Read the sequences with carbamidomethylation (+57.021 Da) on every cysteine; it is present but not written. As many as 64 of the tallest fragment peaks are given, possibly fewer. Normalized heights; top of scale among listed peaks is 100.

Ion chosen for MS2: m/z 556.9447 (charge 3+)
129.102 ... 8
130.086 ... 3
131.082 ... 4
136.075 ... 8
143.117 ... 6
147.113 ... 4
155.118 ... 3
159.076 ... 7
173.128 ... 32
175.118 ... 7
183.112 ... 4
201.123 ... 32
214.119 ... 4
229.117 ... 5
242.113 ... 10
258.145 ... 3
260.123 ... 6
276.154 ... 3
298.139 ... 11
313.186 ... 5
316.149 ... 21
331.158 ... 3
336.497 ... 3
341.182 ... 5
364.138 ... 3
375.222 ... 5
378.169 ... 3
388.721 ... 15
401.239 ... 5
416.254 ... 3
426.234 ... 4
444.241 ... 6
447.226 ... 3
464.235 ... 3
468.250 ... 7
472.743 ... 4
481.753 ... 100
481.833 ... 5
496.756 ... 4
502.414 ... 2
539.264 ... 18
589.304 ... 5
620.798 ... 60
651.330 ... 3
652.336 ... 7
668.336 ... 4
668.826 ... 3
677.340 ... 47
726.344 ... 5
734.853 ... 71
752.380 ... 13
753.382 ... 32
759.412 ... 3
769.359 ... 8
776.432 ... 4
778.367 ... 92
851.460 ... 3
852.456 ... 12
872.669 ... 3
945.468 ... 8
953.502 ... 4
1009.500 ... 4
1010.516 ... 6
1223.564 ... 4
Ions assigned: y9²⁺ 481.753; y14²⁺ 778.367; y13²⁺ 734.853; y11²⁺ 620.798; y12²⁺ 677.340; a2 173.128; b2 201.123; b3 316.149; y10²⁺ 539.264; y7²⁺ 388.721; b3-H2O 298.139; y9-NH3 945.468; Y immonium 136.075; y14-H2O²⁺ 769.359; y1 175.118; y8-H2O²⁺ 444.241; y5-NH3 589.304; internal-DI 229.117; y13-NH3²⁺ 726.344; y12-H2O²⁺ 668.336; y9-H2O²⁺ 472.743; y11-NH3 1223.564; b2-H2O 183.112; y7 776.432; y7-NH3 759.412; y12-NH3²⁺ 668.826
Interpretation: ISDIYDGEGITSSRR
Probability: 99%
Modified residues: none
Chemical formula: C69H113N21O27
Mass error: +0.5 ppm
Explained intensity: 73%
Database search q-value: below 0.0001
From protein: Phosphopentomutase (deoB, A0ABN3ZCT4)
Location: 243-257
Taxon: Bacillus atrophaeus
Order taken from the database: G7-E8, G9-R14
Likely also present: TGTVTFEVEK (2+, m/z 555.79): y1 147.113; b2 159.076; b3 260.123; y2 276.154; y3 375.222; y5 651.330; y6 752.380

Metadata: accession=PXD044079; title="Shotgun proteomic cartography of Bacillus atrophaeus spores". The sample was taken from Bacillus atrophaeus ATCC 9372. Experimental condition: strain: ATCC 9372; material: spores; extract: SDS-PAGE single band, trypsin digest. Protein digestion was performed with trypsin. The instrument used was Q Exactive HF.